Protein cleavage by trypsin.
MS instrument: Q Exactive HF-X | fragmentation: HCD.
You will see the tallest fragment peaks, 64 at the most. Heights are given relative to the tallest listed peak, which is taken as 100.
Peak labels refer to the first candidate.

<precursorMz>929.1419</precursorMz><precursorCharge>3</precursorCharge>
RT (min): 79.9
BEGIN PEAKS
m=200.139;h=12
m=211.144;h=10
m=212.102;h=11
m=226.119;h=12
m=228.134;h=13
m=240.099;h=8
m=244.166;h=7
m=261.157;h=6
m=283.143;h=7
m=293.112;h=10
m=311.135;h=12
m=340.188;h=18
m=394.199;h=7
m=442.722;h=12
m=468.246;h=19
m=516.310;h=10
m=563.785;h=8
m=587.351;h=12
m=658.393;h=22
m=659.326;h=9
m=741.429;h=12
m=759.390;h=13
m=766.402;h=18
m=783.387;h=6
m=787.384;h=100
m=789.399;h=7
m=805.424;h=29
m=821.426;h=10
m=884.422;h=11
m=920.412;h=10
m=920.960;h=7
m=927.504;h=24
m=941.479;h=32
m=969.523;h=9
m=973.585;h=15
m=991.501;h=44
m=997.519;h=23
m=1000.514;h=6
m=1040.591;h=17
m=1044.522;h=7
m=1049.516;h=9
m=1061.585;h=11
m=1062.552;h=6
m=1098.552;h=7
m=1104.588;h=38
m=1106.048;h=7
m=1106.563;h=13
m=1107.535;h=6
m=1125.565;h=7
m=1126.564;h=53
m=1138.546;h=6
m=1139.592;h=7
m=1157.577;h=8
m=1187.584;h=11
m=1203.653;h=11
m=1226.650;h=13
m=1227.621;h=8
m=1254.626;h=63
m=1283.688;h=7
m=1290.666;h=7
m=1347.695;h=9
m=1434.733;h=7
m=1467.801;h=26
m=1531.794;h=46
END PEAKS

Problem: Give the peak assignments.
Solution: 516.310 (y4+) | 587.351 (y5+ +A) | 658.393 (y6+ +A) | 805.424 (y7+ +M[+15.9949]) | 991.501 (y8+ +W) | 1104.588 (y9+ +L) | 1203.653 (y10+ +V) | 1347.695 (y12+ +GS) | 1434.733 (y13+ +S) | 1531.794 (y14+ +P) | 766.402 (y14++) | 659.326 (b6+) | 787.384 (b7+ +Q) | 394.199 (b7++) | 442.722 (b8++ +P) | 997.519 (b9+ +L) | 1126.564 (b10+ +E) | 563.785 (b10++) | 1254.626 (b11+ +Q) | 741.429 (y7-CH4SO+) | 927.504 (y8-CH4SO+) | 1040.591 (y9-CH4SO+) | 1467.801 (y14-CH4SO+) | 821.426 (y15-H2O++) | 759.390 (a7+) | 969.523 (a9+) | 211.144 (int PL) | 226.119 (int QP) | 340.188 (int PLE) | 468.246 (int QPLE)

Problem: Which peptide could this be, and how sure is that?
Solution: TRWSGAQPLEQPSGSVLWM[+15.9949]AAEVIR
Reliability: 99%
Also possible: -

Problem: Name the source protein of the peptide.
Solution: Serine/threonine-protein kinase A-Raf (Araf, P04627), residues 453 to 477.

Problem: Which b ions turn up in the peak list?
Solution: b6, b7, b8, b9, b10 and b11.

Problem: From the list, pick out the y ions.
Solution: y4, y5, y6, y7, y8, y9, y10, y12, y13 and y14.